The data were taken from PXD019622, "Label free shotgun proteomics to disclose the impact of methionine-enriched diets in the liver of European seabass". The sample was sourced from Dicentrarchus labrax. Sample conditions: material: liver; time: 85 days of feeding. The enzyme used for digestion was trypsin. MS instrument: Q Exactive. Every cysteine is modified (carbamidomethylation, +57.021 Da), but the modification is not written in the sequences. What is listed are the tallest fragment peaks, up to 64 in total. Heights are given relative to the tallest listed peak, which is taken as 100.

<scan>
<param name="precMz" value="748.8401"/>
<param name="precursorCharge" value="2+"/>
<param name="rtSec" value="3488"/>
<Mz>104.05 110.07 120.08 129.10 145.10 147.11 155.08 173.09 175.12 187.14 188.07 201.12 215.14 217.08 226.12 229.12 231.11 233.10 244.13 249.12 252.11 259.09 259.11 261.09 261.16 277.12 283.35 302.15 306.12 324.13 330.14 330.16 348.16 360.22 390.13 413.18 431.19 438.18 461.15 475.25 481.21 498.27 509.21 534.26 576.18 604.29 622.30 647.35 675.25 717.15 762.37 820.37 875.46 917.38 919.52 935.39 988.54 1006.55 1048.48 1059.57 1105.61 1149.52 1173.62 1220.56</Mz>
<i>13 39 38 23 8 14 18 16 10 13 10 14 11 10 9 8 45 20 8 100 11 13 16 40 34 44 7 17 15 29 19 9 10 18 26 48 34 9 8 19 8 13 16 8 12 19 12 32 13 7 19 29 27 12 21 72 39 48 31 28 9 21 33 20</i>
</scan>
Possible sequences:
- EFATLDSEEDVNK (0.99)
Elemental formula: C63H97N15O27
Explained intensity: 42%
Backbone bonds with an ion: 10 of 12
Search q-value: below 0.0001
Protein: Malonyl-CoA decarboxylase, mitochondrial (mlycd, A0A8P4G8T6)
Species: Dicentrarchus labrax
Measured neutral mass: 1495.666 Da
Residues the ladder does not order: E1-F2, S7-E8
Annotation: 120.08: imm. F, 129.10: y1-H2O+, 147.11: y1+, 244.13: y2-NH3+, 249.12: a2+, 259.11: b2-H2O+, 261.16: y2+, 277.12: b2+, 330.14: b3-H2O+, 348.16: b3+, 360.22: y3+, 431.19: b4-H2O+, 461.15: int DSEE, 475.25: y4+, 604.29: y5+, 820.37: y7+, 917.38: y8-H2O+, 935.39: y8+, 1048.48: y9+, 1149.52: y10+, 1220.56: y11+